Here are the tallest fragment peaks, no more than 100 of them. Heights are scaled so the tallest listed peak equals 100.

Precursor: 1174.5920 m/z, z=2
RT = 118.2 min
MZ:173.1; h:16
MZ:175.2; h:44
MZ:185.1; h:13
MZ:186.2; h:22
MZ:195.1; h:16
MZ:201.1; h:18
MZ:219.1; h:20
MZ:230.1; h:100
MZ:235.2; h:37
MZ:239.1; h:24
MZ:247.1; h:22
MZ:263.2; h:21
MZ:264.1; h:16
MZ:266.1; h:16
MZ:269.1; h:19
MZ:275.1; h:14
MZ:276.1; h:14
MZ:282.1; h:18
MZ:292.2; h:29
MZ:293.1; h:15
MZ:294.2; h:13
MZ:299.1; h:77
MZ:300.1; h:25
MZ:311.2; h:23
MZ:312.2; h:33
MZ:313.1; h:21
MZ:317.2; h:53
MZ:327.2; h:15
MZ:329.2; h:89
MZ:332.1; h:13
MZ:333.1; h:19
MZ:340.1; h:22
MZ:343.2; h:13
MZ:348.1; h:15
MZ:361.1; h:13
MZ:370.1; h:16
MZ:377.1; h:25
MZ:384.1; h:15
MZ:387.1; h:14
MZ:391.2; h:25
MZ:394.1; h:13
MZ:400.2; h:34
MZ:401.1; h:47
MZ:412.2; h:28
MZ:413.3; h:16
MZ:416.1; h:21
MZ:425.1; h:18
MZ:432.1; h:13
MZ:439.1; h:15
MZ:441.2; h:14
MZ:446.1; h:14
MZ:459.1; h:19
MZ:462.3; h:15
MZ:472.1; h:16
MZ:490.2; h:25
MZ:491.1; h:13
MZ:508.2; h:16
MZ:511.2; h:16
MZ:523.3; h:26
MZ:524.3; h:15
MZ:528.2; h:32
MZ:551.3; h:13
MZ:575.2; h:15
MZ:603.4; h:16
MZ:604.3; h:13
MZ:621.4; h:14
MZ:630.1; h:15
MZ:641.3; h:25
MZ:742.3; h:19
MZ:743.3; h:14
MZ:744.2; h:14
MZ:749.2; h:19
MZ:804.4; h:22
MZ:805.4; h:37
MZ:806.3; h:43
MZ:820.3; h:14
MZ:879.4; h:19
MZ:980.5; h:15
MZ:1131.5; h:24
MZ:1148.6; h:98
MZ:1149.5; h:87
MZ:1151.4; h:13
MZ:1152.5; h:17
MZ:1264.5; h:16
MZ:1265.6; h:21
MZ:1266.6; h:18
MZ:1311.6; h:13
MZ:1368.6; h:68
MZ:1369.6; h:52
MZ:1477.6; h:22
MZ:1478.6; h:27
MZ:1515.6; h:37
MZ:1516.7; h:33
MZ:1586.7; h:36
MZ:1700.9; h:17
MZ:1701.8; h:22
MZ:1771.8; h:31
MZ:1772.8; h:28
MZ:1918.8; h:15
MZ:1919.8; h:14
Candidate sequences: {"TQSLFANAFGYPATHTIQAPGR": 0.99}
Modified residues: none
Formula: C106H158N30O31
Precursor error: -0.6 ppm
Share of listed intensity explained: 47%
Protein: Galactokinase (galK, P0A6T4)
Observed mass: 2347.169 Da
Ion assignments:
- 175.2: y1
- 230.1: b2
- 299.1: b3-H2O
- 311.2: y3-H2O
- 317.2: b3
- 329.2: y3
- 400.2: y4
- 412.2: b4-H2O
- 511.2: y5-NH3
- 528.2: y5
- 641.3: y6
- 742.3: y7
- 805.4: a8
- 879.4: y8
- 980.5: b9 or y9
- 1148.6: y11
- 1149.5: y11 13C
- 1311.6: y12
- 1368.6: y13
- 1369.6: y13 13C
- 1515.6: y14
- 1516.7: y14 13C
- 1586.7: y15
- 1700.9: y16
- 1701.8: y16 13C
- 1771.8: y17
- 1772.8: y17 13C
- 1918.8: y18
- 1919.8: y18 13C

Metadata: Source organism: Escherichia coli. The sample: material: cells. Digestion of the proteins employed trypsin. For these measurements the instrument was Orbitrap Fusion Lumos. Expect fragment mass errors of up to 0.5 m/z.